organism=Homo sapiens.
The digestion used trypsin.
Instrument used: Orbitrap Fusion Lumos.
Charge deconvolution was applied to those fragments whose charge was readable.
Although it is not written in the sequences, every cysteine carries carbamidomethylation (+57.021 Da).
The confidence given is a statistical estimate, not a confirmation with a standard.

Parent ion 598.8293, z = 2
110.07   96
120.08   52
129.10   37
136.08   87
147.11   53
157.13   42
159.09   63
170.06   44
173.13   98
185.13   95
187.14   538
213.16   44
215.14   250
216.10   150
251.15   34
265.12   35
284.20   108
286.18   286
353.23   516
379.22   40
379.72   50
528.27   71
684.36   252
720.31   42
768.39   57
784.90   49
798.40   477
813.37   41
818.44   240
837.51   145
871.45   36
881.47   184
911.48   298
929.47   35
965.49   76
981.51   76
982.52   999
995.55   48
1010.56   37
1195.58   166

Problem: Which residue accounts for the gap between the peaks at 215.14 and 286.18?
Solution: The match is alanine (A): gap 71.04, residue mass 71.04.

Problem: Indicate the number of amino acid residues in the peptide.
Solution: It contains 11 residues.

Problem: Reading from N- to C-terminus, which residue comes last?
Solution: R = arginine.

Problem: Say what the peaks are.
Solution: 185.13 (y1 +R(+10.01)), 284.20 (y2 +V), 528.27 (y4 +ED), 684.36 (y6 +GV), 798.40 (y7 +N), 911.48 (y8 +L), 982.52 (y9 +A), 215.14 (b2 +TI), 286.18 (b3 +A), 965.49 (y9-NH3), 187.14 (a2)

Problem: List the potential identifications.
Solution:
  TIALNGVEDVR(+10.01): almost certain, 99%